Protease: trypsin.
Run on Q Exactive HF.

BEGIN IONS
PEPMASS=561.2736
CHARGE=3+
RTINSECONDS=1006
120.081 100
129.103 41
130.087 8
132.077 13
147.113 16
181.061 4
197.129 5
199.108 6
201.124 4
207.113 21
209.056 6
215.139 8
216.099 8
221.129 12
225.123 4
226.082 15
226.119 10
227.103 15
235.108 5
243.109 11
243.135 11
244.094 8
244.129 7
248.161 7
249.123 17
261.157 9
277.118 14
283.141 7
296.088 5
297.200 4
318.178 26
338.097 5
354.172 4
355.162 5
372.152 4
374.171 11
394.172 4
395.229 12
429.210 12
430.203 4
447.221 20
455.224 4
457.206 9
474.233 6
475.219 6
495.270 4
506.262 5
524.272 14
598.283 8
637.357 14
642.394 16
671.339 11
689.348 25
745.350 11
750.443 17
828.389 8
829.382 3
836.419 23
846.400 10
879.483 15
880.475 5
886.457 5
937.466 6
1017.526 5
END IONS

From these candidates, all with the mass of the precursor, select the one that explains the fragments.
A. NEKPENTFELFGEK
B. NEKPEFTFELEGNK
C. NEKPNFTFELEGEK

B: NEKPEFTFELEGNK. Count the b and y ions that match: 3 for A, 11 for B and 2 for C.

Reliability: almost certain, 99%
Fragment annotation: immonium F (120.081) | y1-H2O (129.103) | y1-NH3 (130.087) | y1 (147.113) | internal PE-CO (199.108) | internal EL-CO (215.139) | a2 (216.099) | internal FT-CO (221.129) | internal EL-H2O (225.123) | b2-H2O (226.082) | b4-H2O++ (226.119) | internal PE (227.103) | internal EL (243.135) | b2 (244.094) | y2-NH3 (244.129) | internal FT (249.123) | y2 (261.157) | internal EF (277.118) | y3 (318.178) | b3-NH3 (355.162) | internal PEF (374.171) | y4-H2O (429.210) | y4 (447.221) | internal PEFT (475.219) | b5 (598.283) | y6-H2O (671.339) | y6 (689.348) | b6 (745.350) | b7-H2O (828.389) | b7-NH3 (829.382) | y7 (836.419) | b7 (846.400) | y8 (937.466)